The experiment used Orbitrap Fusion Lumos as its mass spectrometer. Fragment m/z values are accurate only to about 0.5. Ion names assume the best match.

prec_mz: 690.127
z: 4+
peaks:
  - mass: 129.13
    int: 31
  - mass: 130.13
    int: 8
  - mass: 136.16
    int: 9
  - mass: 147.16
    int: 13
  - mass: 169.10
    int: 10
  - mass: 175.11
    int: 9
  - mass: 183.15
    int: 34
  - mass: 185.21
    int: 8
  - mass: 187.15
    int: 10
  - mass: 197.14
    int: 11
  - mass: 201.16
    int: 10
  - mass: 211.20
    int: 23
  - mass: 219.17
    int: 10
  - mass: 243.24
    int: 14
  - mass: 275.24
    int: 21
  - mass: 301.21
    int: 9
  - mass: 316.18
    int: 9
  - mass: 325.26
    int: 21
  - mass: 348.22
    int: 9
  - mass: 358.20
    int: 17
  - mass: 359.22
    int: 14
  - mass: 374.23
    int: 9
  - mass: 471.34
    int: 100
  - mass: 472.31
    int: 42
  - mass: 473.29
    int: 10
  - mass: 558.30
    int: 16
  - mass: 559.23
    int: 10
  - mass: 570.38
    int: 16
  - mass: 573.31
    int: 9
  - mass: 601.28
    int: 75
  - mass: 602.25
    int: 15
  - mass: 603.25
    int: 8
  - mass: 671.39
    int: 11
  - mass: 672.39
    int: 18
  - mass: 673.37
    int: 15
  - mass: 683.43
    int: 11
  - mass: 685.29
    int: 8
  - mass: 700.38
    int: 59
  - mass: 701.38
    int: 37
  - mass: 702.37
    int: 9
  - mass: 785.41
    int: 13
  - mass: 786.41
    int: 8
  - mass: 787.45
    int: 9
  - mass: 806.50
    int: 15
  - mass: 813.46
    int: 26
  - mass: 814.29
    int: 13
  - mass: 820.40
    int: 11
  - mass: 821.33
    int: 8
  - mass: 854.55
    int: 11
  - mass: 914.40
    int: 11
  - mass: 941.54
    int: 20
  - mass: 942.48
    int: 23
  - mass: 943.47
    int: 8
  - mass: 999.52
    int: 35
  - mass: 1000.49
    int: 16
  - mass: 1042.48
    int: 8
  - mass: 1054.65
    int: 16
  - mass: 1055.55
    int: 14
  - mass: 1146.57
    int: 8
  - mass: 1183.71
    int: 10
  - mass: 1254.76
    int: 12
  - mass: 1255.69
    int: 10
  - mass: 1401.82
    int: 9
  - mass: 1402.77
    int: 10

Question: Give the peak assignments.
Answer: 147.16 = y1 | 275.24 = y2 | 374.23 = y3 | 471.34 = y4 | 570.38 = y5 | 683.43 = y6 | 854.55 = y8 | 941.54 = y9 | 1054.65 = y10 | 1183.71 = y11 | 1254.76 = y12 | 1401.82 = y13 | 806.50 = y15^2 | 601.28 = b5 | 301.21 = b5^2 | 700.38 = b6 | 813.46 = b7 | 942.48 = b8 | 999.52 = b9 | 1146.57 = b10 | 129.13 = y1-H2O | 573.31 = a5 | 672.39 = a6 | 785.41 = a7 | 602.25 = b5 13C | 814.29 = b7 13C | 1000.49 = b9 13C | 1255.69 = y12 13C

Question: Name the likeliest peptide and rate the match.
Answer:
- SRDIEVLEGM[Oxidation]PLFAELSGNLVPVKK [99%]